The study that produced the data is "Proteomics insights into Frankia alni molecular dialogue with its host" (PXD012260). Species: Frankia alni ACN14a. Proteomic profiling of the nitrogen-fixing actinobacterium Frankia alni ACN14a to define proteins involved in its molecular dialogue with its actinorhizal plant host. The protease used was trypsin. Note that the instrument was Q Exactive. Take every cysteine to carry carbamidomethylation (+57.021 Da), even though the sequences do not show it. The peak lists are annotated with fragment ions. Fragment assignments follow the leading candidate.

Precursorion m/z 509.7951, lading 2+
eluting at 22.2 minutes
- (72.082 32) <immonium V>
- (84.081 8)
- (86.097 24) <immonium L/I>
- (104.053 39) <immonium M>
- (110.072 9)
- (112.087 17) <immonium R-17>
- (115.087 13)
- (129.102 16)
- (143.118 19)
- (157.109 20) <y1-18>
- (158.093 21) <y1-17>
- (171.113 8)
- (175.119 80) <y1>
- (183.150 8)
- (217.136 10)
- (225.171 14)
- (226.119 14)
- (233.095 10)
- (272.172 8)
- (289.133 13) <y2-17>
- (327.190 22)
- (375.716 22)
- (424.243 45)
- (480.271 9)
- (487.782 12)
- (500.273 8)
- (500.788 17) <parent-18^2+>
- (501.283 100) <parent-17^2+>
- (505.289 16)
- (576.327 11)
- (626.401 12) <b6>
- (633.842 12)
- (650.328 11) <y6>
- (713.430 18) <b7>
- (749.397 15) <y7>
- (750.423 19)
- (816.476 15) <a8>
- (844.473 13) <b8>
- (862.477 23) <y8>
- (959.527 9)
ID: RLVGTVSMR (confidence 0.99)
Modifications: none
Molecular formula: C42H79N15O12S
Calculated mass: 1017.5753 Da
Precursor mass error: +0.3 ppm
Cleavages seen: 6 of 8
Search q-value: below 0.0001
Protein: Fructose-1,6-bisphosphatase (glpX, Q0RCQ6)
Location: 53-61
Protein's organism: Frankia alni
Measured neutral mass: 1017.576 Da